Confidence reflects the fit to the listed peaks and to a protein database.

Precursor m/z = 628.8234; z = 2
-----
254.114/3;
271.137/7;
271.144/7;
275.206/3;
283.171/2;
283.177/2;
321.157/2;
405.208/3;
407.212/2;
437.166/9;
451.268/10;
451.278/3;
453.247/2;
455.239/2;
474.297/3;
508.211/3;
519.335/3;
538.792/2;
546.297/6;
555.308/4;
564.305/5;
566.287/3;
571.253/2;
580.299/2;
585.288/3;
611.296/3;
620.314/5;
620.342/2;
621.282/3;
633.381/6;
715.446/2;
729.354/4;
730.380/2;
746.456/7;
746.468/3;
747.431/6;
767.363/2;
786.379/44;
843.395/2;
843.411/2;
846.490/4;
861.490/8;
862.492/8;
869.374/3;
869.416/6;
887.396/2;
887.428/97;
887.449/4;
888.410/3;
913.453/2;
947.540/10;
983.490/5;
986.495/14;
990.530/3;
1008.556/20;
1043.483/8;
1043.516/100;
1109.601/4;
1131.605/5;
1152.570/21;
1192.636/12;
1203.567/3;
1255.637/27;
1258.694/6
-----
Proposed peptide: M[Oxidation]TFDINMIKK
Estimated confidence: good, 90%
Modifications: oxidation on M1 | Elemental formula: C55H93N13O16S2 | Precursor mass error: +1.4 ppm | Share of listed intensity explained: 14% | Backbone bonds with an ion: 7 of 9 | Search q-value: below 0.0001 | Order not shown by the fragments: M7-I8
Fragment annotation:
1008.556 → y8
862.492 → y7 isotope
861.490 → y7
746.456 → y6
546.297 → y9-H2O²⁺
633.381 → y5
620.314 → prec-NH3²⁺
1109.601 → y9
555.308 → y9²⁺
519.335 → y4
990.530 → y8-H2O
275.206 → y2

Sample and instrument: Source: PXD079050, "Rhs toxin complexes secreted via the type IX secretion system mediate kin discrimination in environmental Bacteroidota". Derived from Chryseobacterium nematophagum. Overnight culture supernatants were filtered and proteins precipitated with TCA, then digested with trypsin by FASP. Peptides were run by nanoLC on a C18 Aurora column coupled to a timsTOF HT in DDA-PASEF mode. Protein digestion was performed with trypsin. The spectra were recorded on timsTOF HT.